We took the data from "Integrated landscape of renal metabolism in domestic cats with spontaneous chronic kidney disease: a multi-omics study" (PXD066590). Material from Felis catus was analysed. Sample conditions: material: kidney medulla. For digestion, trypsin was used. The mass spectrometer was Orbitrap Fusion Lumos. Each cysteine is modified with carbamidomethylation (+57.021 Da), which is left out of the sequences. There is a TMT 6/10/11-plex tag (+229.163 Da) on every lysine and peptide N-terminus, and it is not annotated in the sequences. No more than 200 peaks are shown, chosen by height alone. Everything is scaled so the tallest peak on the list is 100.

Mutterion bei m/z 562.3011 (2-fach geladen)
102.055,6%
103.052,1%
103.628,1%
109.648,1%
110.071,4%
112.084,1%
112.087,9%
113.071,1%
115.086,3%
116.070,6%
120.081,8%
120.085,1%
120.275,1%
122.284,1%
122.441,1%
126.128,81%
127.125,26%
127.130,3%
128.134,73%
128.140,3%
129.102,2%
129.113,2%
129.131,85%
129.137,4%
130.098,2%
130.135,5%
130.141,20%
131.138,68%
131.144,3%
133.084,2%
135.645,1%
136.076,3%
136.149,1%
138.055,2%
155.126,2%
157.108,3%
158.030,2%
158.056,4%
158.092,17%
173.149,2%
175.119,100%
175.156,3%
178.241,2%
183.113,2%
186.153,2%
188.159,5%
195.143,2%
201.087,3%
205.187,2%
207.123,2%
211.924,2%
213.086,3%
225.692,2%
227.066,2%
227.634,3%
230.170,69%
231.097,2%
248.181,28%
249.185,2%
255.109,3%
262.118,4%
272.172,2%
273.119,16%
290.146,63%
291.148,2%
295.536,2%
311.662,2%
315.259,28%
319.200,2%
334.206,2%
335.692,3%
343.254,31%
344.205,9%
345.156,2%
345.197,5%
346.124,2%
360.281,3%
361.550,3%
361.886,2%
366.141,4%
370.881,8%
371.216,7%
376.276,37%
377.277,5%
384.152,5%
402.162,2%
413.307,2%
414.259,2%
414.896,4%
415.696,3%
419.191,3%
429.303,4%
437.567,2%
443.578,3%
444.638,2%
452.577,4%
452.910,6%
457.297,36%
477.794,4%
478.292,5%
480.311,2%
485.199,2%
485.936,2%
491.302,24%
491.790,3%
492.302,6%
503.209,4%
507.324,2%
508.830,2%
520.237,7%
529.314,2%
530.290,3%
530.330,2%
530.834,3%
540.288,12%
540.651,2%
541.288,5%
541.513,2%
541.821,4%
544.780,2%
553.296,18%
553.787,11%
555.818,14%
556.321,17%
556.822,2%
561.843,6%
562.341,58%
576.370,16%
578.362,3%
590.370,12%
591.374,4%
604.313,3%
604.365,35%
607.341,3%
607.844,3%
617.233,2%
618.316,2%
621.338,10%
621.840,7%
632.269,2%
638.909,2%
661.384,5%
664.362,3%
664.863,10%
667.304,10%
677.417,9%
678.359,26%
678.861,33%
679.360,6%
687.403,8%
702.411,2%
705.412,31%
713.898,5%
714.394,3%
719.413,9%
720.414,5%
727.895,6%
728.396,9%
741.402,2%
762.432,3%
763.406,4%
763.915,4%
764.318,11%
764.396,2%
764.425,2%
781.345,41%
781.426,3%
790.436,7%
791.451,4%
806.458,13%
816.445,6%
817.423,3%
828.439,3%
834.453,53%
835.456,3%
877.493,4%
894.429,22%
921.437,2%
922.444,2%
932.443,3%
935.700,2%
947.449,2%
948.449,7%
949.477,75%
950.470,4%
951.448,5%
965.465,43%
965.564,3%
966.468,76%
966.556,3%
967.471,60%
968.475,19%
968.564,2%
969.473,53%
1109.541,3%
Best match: INFTEDR
Confidence: near certain, 99%
Modifications: only the fixed ones; Molecular formula: C46[13C]4H79N12[15N]O16; Calculated monoisotopic mass: 1122.5872 Da; Precursor mass error: +0.4 ppm; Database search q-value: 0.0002; Protein: Glucose-6-phosphate isomerase (GPI, A0ABI7XMM7); Protein positions: 170-176; Species: Felis catus; Order not fixed by the main ion series: none
Annotation: [(102.055, "immonium E"), (112.087, "immonium R-NH3"), (120.081, "immonium F"), (126.128, "reporter"), (127.125, "reporter"), (127.130, "reporter"), (128.134, "reporter"), (128.140, "reporter"), (129.113, "immonium R"), (129.131, "reporter"), (129.137, "reporter"), (130.135, "reporter"), (130.141, "reporter"), (131.138, "reporter"), (131.144, "reporter"), (157.108, "y1-H2O"), (158.092, "y1-NH3"), (175.119, "y1"), (213.086, "internal-TE-H2O"), (230.170, "cleaved tag"), (231.097, "internal-TE"), (262.118, "internal-NF"), (273.119, "y2-NH3"), (290.146, "y2"), (291.148, "y2 iso1"), (315.259, "a1"), (343.254, "b1"), (346.124, "internal-TED"), (402.162, "y3-NH3"), (419.191, "y3"), (429.303, "a2"), (457.297, "b2"), (503.209, "y4-NH3"), (520.237, "y4"), (553.296, "precursor-H2O(2+)"), (553.787, "precursor-NH3(2+)"), (576.370, "a3"), (604.365, "b3"), (667.304, "y5"), (677.417, "a4"), (687.403, "b4-H2O"), (705.412, "b4"), (764.318, "y6-NH3"), (781.345, "y6"), (806.458, "a5"), (816.445, "b5-H2O"), (817.423, "b5-NH3"), (834.453, "b5"), (835.456, "b5 iso1"), (949.477, "b6")]